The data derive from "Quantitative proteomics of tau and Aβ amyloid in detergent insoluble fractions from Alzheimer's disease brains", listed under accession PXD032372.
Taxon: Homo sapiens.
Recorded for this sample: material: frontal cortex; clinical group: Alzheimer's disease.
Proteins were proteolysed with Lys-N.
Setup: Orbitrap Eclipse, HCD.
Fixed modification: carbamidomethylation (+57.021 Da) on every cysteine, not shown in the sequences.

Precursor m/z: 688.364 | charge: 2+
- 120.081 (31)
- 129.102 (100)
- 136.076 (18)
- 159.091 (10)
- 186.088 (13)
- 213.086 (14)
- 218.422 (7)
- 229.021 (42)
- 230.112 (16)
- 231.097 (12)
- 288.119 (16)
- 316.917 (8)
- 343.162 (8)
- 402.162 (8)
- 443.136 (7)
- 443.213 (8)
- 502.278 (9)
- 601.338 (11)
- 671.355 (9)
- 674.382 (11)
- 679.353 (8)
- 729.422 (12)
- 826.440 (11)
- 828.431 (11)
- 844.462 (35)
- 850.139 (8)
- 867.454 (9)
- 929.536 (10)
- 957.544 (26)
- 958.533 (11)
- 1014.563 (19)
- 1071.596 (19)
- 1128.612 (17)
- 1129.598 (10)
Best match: KPYIQVDIGGGQT [99%]
Modified residues: none; Molecular formula: C61H98N16O20; Calculated mass: 1374.7143 Da; Bond coverage: 6 of 12; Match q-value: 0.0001; Protein match: Endoplasmic reticulum chaperone BiP (HSPA5, P11021); Location: 125-137
Explained peaks:
729.422 → b6
844.462 → b7
957.544 → b8
1014.563 → b9
1071.596 → b10
1128.612 → b11
230.112 → y2-H2O
231.097 → y2-NH3
288.119 → y3-NH3
402.162 → y5-NH3
826.440 → b7-H2O
679.353 → prec-H2O 2+
343.162 → int. QVD
601.338 → int. PYIQV
136.076 → Y immonium